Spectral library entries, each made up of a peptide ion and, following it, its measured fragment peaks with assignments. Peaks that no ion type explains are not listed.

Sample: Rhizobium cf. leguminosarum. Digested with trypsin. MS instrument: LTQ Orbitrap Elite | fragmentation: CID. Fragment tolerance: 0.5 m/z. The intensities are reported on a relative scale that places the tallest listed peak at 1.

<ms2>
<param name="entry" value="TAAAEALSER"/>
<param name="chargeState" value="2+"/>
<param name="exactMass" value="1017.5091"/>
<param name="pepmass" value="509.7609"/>
<ions>
  <ion mz="172.90" intensity="0.32" label="b2"/>
  <ion mz="243.92" intensity="0.36" label="b3"/>
  <ion mz="304.00" intensity="0.16" label="y2"/>
  <ion mz="315.01" intensity="0.24" label="b4"/>
  <ion mz="391.02" intensity="0.83" label="y3"/>
  <ion mz="426.09" intensity="0.15" label="b5-H2O"/>
  <ion mz="444.01" intensity="0.32" label="b5"/>
  <ion mz="487.09" intensity="0.10" label="y4-NH3 or a6"/>
  <ion mz="500.60" intensity="0.65" label="parent-H2O²⁺"/>
  <ion mz="504.11" intensity="0.32" label="y4"/>
  <ion mz="575.19" intensity="0.79" label="y5"/>
  <ion mz="576.19" intensity="0.13" label="y5 iso1"/>
  <ion mz="610.19" intensity="0.19" label="b7-H2O"/>
  <ion mz="628.19" intensity="0.38" label="b7"/>
  <ion mz="697.31" intensity="0.13" label="b8-H2O"/>
  <ion mz="704.27" intensity="0.75" label="y6"/>
  <ion mz="705.20" intensity="0.21" label="y6 iso1"/>
  <ion mz="775.28" intensity="0.49" label="y7"/>
  <ion mz="776.24" intensity="0.20" label="y7 iso1"/>
  <ion mz="846.35" intensity="1.00" label="y8"/>
  <ion mz="847.35" intensity="0.45" label="y8 iso1"/>
</ions>
</ms2>
Match confidence: 99%